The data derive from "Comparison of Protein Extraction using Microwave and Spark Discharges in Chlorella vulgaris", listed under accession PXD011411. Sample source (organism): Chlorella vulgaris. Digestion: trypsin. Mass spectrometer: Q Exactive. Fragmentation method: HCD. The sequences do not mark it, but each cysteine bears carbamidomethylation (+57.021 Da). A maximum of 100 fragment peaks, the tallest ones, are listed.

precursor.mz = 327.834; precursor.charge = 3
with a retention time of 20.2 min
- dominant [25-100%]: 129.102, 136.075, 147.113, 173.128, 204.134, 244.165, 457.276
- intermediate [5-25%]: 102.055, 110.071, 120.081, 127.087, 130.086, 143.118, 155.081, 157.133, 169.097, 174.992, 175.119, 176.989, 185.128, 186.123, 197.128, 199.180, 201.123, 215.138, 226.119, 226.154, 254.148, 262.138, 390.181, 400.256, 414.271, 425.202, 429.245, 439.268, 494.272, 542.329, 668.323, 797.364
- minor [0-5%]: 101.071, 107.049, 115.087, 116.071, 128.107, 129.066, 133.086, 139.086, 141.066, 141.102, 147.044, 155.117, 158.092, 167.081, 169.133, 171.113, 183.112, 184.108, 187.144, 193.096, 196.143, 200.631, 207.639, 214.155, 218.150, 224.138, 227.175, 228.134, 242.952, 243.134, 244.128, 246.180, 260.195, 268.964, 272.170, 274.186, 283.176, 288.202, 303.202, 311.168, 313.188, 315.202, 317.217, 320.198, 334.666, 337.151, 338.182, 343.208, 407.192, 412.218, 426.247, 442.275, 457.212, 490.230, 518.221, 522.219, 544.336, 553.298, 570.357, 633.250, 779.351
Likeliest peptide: ALEDKYDK
Posterior probability: 99%
Modifications: none; Elemental formula: C43H68N10O16; Calculated monoisotopic mass: 980.4815 Da; Bonds covered: 6 of 7; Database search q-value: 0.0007; Source protein: Nucleosome assembly protein (D9Q98_007763, A0A9D4YTH1); Residues: 90-97; Organism: Chlorella vulgaris; Precursor neutral mass: 980.480 Da; Residues the ladder does not order: A1-L2
Fragment annotation: 147.113 = y1, 262.138 = y2, 425.202 = y3, 553.298 = y4, 668.323 = y5, 334.666 = y5²⁺, 797.364 = y6, 185.128 = b2, 129.102 = y1-H2O, 130.086 = y1-NH3, 244.128 = y2-H2O, 407.192 = y3-H2O, 779.351 = y6-H2O, 390.181 = y6-H2O²⁺, 157.133 = a2, 102.055 = immonium E, 136.075 = immonium Y